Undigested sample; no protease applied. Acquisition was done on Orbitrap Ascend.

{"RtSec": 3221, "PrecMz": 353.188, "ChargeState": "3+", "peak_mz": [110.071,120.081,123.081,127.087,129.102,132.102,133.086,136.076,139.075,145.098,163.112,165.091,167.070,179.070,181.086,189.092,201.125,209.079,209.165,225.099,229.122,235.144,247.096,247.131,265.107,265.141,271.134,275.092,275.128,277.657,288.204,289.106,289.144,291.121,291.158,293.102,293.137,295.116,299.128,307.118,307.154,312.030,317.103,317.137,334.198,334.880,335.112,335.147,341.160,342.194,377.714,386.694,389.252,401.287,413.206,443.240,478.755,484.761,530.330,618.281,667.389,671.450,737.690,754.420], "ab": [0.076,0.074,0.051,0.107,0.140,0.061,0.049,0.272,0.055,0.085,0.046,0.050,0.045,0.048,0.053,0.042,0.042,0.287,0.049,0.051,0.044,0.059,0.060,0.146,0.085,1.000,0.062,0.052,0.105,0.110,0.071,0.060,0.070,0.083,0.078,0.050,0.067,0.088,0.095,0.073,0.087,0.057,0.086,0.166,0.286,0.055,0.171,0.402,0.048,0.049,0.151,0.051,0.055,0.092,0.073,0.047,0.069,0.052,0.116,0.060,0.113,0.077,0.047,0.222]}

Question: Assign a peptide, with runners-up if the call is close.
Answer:
1. TAMSHEIRL (99%)

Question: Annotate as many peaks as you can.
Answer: 132.102 = y1+; 288.204 = y2+; 401.287 = y3+; 530.330 = y4+; 667.389 = y5+; 334.198 = y5++; 754.420 = y6+; 377.714 = y6++; 478.755 = y8++; 145.098 = a2+; 110.071 = Imm-H